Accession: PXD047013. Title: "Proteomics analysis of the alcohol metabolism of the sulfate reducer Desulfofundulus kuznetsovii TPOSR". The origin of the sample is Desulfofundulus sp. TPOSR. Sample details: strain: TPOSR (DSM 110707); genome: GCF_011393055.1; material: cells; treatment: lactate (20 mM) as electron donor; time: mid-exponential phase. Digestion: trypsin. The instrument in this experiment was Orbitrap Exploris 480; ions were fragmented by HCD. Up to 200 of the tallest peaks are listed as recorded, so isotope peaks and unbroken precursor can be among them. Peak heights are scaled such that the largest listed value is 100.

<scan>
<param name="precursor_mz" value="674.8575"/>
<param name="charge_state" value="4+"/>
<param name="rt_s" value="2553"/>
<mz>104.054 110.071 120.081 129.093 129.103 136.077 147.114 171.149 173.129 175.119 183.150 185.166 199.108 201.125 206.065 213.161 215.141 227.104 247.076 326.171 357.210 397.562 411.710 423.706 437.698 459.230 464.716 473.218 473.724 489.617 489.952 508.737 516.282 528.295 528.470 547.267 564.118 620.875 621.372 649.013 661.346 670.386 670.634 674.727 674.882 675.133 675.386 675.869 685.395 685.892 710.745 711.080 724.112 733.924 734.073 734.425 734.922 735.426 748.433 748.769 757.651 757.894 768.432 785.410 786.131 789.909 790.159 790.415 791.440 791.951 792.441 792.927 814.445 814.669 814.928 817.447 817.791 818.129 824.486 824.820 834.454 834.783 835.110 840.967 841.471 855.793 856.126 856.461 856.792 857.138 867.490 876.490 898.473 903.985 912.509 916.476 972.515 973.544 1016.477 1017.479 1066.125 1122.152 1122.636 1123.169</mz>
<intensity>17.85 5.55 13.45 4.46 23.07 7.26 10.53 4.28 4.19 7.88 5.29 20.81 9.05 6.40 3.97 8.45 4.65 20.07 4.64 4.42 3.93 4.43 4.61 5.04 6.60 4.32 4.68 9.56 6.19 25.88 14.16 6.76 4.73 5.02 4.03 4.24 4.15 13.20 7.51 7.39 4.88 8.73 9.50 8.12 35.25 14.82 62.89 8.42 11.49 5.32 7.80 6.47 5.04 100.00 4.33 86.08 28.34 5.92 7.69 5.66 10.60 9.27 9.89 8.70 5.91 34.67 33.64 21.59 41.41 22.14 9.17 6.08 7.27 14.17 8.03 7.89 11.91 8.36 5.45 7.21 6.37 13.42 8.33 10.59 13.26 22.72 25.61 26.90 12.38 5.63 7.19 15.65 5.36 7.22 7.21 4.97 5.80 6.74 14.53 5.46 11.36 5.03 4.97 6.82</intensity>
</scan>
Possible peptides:
1. MDM(ox)NRPLAAVDPEIARAIELELGR | 75%
2. M(ox)DMNRPLAAVDPEIARAIELELGR | 10%
The peaks do not settle the modification site.
From protein: Serine hydroxymethyltransferase (glyA, A0A1M6HMU9)
Peaks accounted for for the first candidate: 175.12 -> y1 +R, 620.88 -> y11^2, 685.40 -> y12^2 +E, 733.92 -> y13^2 +P, 489.62 -> y13^3, 791.44 -> y14^2 +D, 840.97 -> y15^2 +V, 876.49 -> y16^2 +A, 768.43 -> y21^3, 817.45 -> y22^3 +M(ox), 855.79 -> y23^3 +D, 247.08 -> b2 +MD, 437.70 -> b7^2, 473.22 -> b8^2 +A, 1016.48 -> b9 +A, 508.74 -> b9^2, 867.49 -> y16-H2O^2, 104.05 -> immonium M, 489.95 -> y13^3 M+1, 621.37 -> y11^2 M+1, 685.89 -> y12^2 M+1, 734.43 -> y13^2 M+1, 734.92 -> y13^2 M+2, 735.43 -> y13^2 M+3, 841.47 -> y15^2 M+1, 856.13 -> y23^3 M+1, 856.46 -> y23^3 M+2, 856.79 -> y23^3 M+3, 1017.48 -> b9 M+1